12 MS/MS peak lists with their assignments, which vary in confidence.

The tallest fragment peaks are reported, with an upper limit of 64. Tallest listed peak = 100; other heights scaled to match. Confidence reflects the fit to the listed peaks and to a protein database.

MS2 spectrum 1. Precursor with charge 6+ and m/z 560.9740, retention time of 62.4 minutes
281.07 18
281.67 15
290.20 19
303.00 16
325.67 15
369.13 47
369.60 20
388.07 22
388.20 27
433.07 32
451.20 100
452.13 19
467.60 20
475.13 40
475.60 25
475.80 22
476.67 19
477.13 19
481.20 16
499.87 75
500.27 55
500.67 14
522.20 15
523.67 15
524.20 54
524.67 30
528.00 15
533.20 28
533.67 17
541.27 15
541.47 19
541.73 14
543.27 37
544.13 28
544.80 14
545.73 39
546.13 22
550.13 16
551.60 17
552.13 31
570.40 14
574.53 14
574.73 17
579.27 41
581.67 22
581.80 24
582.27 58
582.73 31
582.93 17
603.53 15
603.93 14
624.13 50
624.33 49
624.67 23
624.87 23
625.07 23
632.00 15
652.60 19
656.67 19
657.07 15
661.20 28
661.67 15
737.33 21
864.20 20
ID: (tmtpro)-N(deam)GFIQSLK(tmtpro)DDPSQSAN(deam)VLGEAQK(tmtpro)
Conf.: 0.60
Alternative assignments: (tmtpro)-N(deam)GFIQSLK(tmtpro)DDPSQ(deam)SANVLGEAQK(tmtpro), probability 0.25; (tmtpro)-N(deam)GFIQ(deam)SLK(tmtpro)DDPSQSANVLGEAQK(tmtpro), probability 0.05
Too few site-determining ions to place the modification firmly.
From protein: Immunoglobulin G-binding protein A (spa, P38507)
Protein's organism: Staphylococcus aureus
Fragment matches (first sequence): 451.20 is y1; 452.13 is y1 isotope; 477.13 is b2; 579.27 is y2; 582.27 is y8 2+; 624.13 is b3; 737.33 is b4

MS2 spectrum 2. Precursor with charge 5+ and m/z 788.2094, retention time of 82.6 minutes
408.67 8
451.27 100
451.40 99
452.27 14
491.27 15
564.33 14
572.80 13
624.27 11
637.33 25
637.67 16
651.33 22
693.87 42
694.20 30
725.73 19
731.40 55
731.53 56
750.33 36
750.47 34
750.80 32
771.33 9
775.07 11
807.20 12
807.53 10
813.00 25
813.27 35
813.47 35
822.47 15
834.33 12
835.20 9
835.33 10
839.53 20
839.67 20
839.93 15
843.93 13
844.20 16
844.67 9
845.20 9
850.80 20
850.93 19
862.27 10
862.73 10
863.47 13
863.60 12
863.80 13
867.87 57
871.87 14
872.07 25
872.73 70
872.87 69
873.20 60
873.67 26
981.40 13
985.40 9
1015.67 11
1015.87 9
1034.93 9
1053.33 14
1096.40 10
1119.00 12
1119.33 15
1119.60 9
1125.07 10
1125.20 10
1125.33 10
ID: (tmtpro)-DQQSAFYEILNMPNLNEEQRN(deam)GFIQSLK(tmtpro) picked at isotope +1
Conf.: 0.70
Alternative assignments: (tmtpro)-DQQSAFYEILNMPNLNEEQRNGFIQ(deam)SLK(tmtpro) picked at isotope +1, probability 0.10
Fragment matches (first sequence): 451.27 is y1; 564.33 is y2; 651.33 is y3; 731.53 is y16 3+; 813.27 is y18 3+ or y11 2+; 834.33 is b5; 981.40 is b6; 1034.93 is b15 2+ or y23 3+; 1096.40 is y16 2+ or y7

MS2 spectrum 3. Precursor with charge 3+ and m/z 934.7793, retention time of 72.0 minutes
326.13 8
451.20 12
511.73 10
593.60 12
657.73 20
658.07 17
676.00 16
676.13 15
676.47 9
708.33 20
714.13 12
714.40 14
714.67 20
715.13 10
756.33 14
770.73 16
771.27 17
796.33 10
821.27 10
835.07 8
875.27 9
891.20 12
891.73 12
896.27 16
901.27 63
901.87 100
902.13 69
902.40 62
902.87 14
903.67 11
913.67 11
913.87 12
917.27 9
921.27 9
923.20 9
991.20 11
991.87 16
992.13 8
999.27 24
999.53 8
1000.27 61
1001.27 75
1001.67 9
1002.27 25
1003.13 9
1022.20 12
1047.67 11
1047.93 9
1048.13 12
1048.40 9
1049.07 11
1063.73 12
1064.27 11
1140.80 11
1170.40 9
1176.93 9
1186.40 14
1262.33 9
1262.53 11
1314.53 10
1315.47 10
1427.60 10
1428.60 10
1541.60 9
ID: (tmtpro)-EQQNAFYEILN(deam)M(ox)PNLN(deam)EEQR
Conf.: 0.50
Alternative assignments: (tmtpro)-EQQNAFYEILN(deam)M(ox)PNLNEEQ(deam)R, probability 0.10; (tmtpro)-EQQNAFYEILNM(ox)PN(deam)LN(deam)EEQR, probability 0.10; (tmtpro)-EQQNAFYEILN(deam)M(ox)PN(deam)LNEEQR, probability 0.10
Too few site-determining ions to place the modification firmly.
Fragment matches (first sequence): 676.00 is y5; 770.73 is b10 2+; 875.27 is b5; 891.20 is y14 2+; 901.87 is b12 2+; 1000.27 is y8; 1022.20 is b6; 1063.73 is b15 2+; 1186.40 is b17 2+; 1262.53 is y10; 1314.53 is b8 or b19 2+; 1427.60 is b9; 1428.60 is b9 isotope

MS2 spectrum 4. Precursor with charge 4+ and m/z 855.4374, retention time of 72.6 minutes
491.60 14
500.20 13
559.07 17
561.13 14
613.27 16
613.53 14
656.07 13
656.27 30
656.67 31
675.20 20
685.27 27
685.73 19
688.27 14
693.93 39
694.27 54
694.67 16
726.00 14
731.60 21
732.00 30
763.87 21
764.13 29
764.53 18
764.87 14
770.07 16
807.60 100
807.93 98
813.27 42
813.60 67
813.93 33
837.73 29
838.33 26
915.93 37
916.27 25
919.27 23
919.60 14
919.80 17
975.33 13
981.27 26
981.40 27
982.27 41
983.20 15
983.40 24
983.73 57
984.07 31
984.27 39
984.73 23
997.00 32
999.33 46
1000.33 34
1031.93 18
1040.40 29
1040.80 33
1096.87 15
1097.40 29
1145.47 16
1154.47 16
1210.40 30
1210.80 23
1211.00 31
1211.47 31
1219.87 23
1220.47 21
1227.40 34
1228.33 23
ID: no confident match

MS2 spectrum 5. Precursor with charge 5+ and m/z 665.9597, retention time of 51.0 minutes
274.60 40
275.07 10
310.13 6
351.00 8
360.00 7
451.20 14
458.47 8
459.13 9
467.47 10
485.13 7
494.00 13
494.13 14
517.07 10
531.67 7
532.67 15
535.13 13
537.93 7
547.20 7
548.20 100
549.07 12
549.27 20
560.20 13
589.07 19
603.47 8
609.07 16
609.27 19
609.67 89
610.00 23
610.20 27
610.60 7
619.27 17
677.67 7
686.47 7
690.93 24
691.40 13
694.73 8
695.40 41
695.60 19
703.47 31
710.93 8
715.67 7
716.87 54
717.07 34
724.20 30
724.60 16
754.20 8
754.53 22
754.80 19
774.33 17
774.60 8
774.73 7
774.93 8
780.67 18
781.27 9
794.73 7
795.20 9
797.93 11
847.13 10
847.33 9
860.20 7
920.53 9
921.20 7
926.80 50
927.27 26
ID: (tmtpro)-DDPSQSANVLGEAQK(tmtpro)LN(deam)DSQAPK(tmtpro)
Conf.: 0.45
Alternative assignments: (tmtpro)-DDPSQSANVLGEAQK(tmtpro)LNDSQ(deam)APK(tmtpro), probability 0.25; (tmtpro)-DDPSQSANVLGEAQ(deam)K(tmtpro)LNDSQAPK(tmtpro), probability 0.15; (tmtpro)-DDPSQSAN(deam)VLGEAQK(tmtpro)LNDSQAPK(tmtpro), probability 0.10
Too few site-determining ions to place the modification firmly.
From protein: Immunoglobulin G-binding protein A (spa, P38507)
Protein's organism: Staphylococcus aureus
Fragment matches (first sequence): 274.60 is y2 2+; 451.20 is y1; 535.13 is b2; 548.20 is y2; 549.07 is y2 isotope; 619.27 is y3; 691.40 is a4; 703.47 is y14 3+; 774.60 is y16 3+; 795.20 is b13 2+; 847.33 is b5

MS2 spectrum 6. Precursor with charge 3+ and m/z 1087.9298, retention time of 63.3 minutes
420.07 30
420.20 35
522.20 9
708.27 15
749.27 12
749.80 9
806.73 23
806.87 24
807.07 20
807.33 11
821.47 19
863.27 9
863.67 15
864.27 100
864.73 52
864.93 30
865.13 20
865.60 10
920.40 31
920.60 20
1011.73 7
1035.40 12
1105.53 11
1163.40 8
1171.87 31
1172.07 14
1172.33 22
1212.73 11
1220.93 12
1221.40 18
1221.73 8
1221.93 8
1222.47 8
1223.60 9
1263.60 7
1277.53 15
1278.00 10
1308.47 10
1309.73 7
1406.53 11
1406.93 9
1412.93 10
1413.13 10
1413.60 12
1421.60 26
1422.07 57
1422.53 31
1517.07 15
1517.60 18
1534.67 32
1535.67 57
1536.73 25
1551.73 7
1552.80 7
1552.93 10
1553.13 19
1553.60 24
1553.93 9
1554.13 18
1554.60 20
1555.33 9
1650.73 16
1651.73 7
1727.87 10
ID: (tmtpro)-N(deam)GFIQSLK(tmtpro)DDPSQSTNVLGEAK(tmtpro)
Conf.: 0.70
Alternative assignments: (tmtpro)-NGFIQ(deam)SLK(tmtpro)DDPSQSTNVLGEAK(tmtpro), probability 0.10; (tmtpro)-NGFIQSLK(tmtpro)DDPSQSTN(deam)VLGEAK(tmtpro), probability 0.10
Too few site-determining ions to place the modification firmly.
From protein: Immunoglobulin G-binding protein A (spa, P38507)
Protein's organism: Staphylococcus aureus
Fragment matches (first sequence): 420.20 is b1; 522.20 is y2; 708.27 is y4; 749.27 is b8 2+; 806.87 is b9 2+; 821.47 is y5; 864.27 is b10 2+; 920.40 is y6; 1105.53 is b15-H2O 2+; 1171.87 is b16 2+; 1221.40 is b17 2+; 1263.60 is y18 2+; 1277.53 is b18 2+; 1406.53 is b21 2+; 1422.07 is y21 2+; 1534.67 is y12; 1727.87 is b10

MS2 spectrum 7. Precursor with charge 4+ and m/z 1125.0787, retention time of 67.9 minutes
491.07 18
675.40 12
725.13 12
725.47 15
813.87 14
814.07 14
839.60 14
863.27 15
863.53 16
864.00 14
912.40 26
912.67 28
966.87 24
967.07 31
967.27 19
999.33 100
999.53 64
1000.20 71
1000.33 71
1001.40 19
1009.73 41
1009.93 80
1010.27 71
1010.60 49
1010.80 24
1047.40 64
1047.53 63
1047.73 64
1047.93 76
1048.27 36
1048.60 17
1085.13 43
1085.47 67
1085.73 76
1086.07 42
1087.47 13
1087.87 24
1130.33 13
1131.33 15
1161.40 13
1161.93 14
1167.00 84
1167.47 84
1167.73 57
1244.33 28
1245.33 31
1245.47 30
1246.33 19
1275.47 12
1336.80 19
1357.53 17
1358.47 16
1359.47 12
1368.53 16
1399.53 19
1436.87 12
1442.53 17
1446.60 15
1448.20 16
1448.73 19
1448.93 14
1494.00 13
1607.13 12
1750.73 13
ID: (tmtpro)-ADAQQNK(tmtpro)FN(deam)K(tmtpro)DQQSAFYEILNMPNLNEEQR
Conf.: 0.30
Alternative assignments: (tmtpro)-ADAQQN(deam)K(tmtpro)FNK(tmtpro)DQQSAFYEILNMPNLNEEQR, probability 0.20; (tmtpro)-ADAQQNK(tmtpro)FNK(tmtpro)DQQSAFYEILN(deam)MPNLNEEQR, probability 0.10; (tmtpro)-ADAQQ(deam)NK(tmtpro)FNK(tmtpro)DQQSAFYEILNMPNLNEEQR, probability 0.10
Too few site-determining ions to place the modification firmly.
Fragment matches (first sequence): 491.07 is b2; 675.40 is y5; 813.87 is b9 2+; 863.53 is b15 3+; 912.67 is b16 3+; 967.07 is b17 3+; 999.33 is y8; 1009.93 is b18 3+; 1047.40 is b19 3+; 1085.47 is b20 3+; 1087.87 is b11 2+; 1130.33 is y9; 1167.00 is b22 3+; 1244.33 is y10; 1357.53 is y11; 1358.47 is y11 isotope; 1494.00 is y22 2+

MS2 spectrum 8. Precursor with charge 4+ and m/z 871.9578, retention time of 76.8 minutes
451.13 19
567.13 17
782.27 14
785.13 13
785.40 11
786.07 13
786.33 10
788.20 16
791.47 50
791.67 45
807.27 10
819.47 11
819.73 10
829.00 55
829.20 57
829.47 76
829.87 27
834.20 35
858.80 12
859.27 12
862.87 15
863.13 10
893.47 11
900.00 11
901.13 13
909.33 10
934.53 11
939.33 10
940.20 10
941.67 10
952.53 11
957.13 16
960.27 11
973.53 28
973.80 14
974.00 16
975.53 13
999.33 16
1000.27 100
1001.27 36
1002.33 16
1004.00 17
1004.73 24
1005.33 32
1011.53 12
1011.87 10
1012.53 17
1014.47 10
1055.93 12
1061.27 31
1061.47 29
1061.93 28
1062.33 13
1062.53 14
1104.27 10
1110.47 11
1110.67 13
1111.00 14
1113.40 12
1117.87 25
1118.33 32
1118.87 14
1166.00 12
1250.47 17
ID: (tmtpro)-FN(deam)K(tmtpro)EQQNAFYEILHLPN(deam)LNEEQR
Conf.: 0.35
Alternative assignments: (tmtpro)-FNK(tmtpro)EQQNAFYEILHLPN(deam)LNEEQR picked at isotope +1, probability 0.15; (tmtpro)-FNK(tmtpro)EQQN(deam)AFYEILHLPN(deam)LNEEQR, probability 0.15; (tmtpro)-FNK(tmtpro)EQQ(deam)NAFYEILHLPN(deam)LNEEQR, probability 0.05
Fragment matches (first sequence): 567.13 is b2; 788.20 is y6; 791.47 is b14 3+; 829.00 is b15 3+; 858.80 is b9 2+; 999.33 is b3; 1000.27 is y8; 1001.27 is y8 isotope; 1005.33 is b11 2+; 1061.27 is b12 2+; 1110.47 is b4-H2O; 1113.40 is y9; 1118.33 is b13 2+; 1250.47 is y10

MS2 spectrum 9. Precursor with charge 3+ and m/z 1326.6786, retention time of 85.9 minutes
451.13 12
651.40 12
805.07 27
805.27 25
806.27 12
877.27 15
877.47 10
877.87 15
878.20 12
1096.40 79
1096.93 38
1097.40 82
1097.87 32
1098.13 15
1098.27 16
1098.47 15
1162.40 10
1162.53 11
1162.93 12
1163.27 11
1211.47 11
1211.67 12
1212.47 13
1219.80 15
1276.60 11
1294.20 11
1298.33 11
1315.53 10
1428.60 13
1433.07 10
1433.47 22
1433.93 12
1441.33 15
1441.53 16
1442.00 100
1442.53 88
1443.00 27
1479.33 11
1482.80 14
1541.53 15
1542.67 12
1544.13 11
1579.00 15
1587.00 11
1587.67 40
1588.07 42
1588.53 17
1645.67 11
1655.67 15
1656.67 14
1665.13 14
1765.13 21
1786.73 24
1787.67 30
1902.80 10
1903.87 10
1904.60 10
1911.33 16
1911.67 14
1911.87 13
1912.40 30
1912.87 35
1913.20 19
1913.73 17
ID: (tmtpro)-EQQN(deam)AFYEILNMPNLNEEQRN(deam)GFIQSLK(tmtpro)
Conf.: 0.50
Alternative assignments: (tmtpro)-EQQ(deam)NAFYEILNMPNLNEEQRN(deam)GFIQSLK(tmtpro), probability 0.15; (tmtpro)-EQ(deam)QNAFYEILNMPNLNEEQRN(deam)GFIQSLK(tmtpro), probability 0.15
Too few site-determining ions to place the modification firmly.
Fragment matches (first sequence): 451.13 is y1; 651.40 is y3; 805.27 is b4; 806.27 is b4 isotope; 877.27 is y12 2+; 1096.40 is y7 or y16 2+; 1162.53 is y17 2+; 1211.67 is y8; 1315.53 is b8; 1428.60 is b9; 1442.00 is b21 2+; 1541.53 is b10; 1542.67 is b10 isotope; 1544.13 is b23 2+; 1587.67 is y24 2+; 1655.67 is b11; 1656.67 is b11 isotope; 1786.73 is b12; 1787.67 is b12 isotope

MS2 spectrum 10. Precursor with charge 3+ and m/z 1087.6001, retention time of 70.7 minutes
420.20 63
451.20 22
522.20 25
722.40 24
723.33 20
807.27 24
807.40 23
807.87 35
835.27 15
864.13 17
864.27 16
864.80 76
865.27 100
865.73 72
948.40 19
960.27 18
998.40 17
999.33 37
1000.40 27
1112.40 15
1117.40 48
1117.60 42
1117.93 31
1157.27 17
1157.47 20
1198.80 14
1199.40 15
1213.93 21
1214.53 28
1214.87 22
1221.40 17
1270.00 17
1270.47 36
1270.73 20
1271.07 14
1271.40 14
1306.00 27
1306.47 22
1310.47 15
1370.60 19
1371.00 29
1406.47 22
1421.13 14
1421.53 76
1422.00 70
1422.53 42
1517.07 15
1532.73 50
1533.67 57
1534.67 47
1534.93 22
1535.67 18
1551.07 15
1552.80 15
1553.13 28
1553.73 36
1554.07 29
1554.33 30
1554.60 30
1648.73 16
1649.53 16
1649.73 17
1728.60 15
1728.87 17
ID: (tmtpro)-N(deam)GFIQSLK(tmtpro)DDPSQSAN(deam)LLAEAK(tmtpro)
Conf.: 0.65
Alternative assignments: (tmtpro)-NGFIQ(deam)SLK(tmtpro)DDPSQSAN(deam)LLAEAK(tmtpro), probability 0.10; (tmtpro)-N(deam)GFIQSLK(tmtpro)DDPSQ(deam)SANLLAEAK(tmtpro), probability 0.10
Too few site-determining ions to place the modification firmly.
From protein: Immunoglobulin G-binding protein A (spa, P38507)
Protein's organism: Staphylococcus aureus
Fragment matches (first sequence): 420.20 is b1; 451.20 is y1; 522.20 is y2; 722.40 is y4; 807.27 is b9 2+; 835.27 is y5; 864.80 is b10 2+; 865.27 is b5; 948.40 is y6; 1117.60 is y8-NH3; 1157.47 is b16 2+; 1198.80 is y17 2+; 1213.93 is b17 2+; 1221.40 is y9; 1270.47 is b18 2+; 1306.00 is b19 2+; 1370.60 is b20 2+; 1421.53 is y21 2+; 1533.67 is y12; 1534.67 is y12 isotope; 1648.73 is y13; 1649.53 is y13 isotope

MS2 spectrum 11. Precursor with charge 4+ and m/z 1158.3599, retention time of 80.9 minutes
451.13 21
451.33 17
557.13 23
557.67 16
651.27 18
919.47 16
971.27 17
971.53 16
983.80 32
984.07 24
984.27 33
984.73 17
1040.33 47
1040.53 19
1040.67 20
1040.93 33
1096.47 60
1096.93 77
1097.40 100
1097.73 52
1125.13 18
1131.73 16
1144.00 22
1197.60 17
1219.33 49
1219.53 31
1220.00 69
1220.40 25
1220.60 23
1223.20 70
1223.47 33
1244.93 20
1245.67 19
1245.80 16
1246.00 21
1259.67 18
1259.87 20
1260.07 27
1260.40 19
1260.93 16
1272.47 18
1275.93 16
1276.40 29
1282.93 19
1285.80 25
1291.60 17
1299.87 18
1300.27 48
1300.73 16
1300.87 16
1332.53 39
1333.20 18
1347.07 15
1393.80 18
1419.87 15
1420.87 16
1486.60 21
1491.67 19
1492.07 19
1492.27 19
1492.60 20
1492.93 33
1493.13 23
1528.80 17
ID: (tmtpro)-FNK(tmtpro)DQQSAFYEILNMPNLNEEQRNGFIQ(deam)SLK(tmtpro) picked at isotope +1
Conf.: 0.25
Alternative assignments: (tmtpro)-FNK(tmtpro)DQQSAFYEILNMPNLNEEQRN(deam)GFIQ(deam)SLK(tmtpro), probability 0.10; (tmtpro)-FNK(tmtpro)DQQSAFYEILN(deam)MPNLNEEQRNGFIQ(deam)SLK(tmtpro), probability 0.10
Fragment matches (first sequence): 451.13 is y1; 651.27 is y3; 919.47 is b10 2+; 984.27 is b11 2+; 1040.53 is y6; 1096.47 is y16 2+; 1097.40 is y7; 1219.33 is y18 2+; 1220.00 is b15 2+; 1275.93 is y19 2+; 1332.53 is y20 2+; 1393.80 is b30 3+ or y30 3+

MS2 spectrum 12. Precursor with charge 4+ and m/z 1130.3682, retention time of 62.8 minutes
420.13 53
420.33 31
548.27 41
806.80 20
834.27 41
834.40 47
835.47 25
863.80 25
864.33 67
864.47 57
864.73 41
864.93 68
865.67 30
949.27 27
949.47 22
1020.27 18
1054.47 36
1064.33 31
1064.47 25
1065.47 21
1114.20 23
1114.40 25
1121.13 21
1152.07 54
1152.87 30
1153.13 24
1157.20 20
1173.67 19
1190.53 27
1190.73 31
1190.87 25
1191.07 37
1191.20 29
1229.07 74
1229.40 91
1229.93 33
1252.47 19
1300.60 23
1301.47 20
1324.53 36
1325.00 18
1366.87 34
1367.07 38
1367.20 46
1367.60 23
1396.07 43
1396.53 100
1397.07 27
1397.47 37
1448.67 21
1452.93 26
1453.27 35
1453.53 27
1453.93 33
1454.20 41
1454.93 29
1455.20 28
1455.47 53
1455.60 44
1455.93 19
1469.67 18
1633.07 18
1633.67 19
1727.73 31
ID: (tmtpro)-N(deam)GFIQSLK(tmtpro)DDPSQSANVLGEAQK(tmtpro)LN(deam)DSQAPK(tmtpro)
Conf.: 0.60
Alternative assignments: (tmtpro)-N(deam)GFIQSLK(tmtpro)DDPSQSAN(deam)VLGEAQK(tmtpro)LNDSQAPK(tmtpro), probability 0.10
Too few site-determining ions to place the modification firmly.
Fragment matches (first sequence): 420.13 is b1; 548.27 is y2; 806.80 is b9 2+; 834.40 is y5; 835.47 is y5 isotope; 864.33 is b10 2+; 949.27 is y6; 1054.47 is y14 2+; 1064.33 is y7; 1152.07 is y24 3+ or y16-H2O 2+; 1190.73 is b25 3+; 1229.07 is b26 3+; 1324.53 is b29 3+; 1367.20 is y30 3+; 1396.53 is y21 2+; 1454.20 is y22 2+; 1455.47 is b22 2+

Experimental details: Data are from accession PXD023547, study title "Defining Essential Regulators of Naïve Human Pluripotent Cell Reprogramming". organism=Homo sapiens. The sample: material: pluripotent stem cell chromatin; extract: anti-PCGF3+5 chromatin immunoprecipitation (RIME). Enzyme: trypsin. Instrument = Orbitrap Fusion Lumos; fragmentation = CID. The fragment scans are low resolution (about ±0.5 m/z).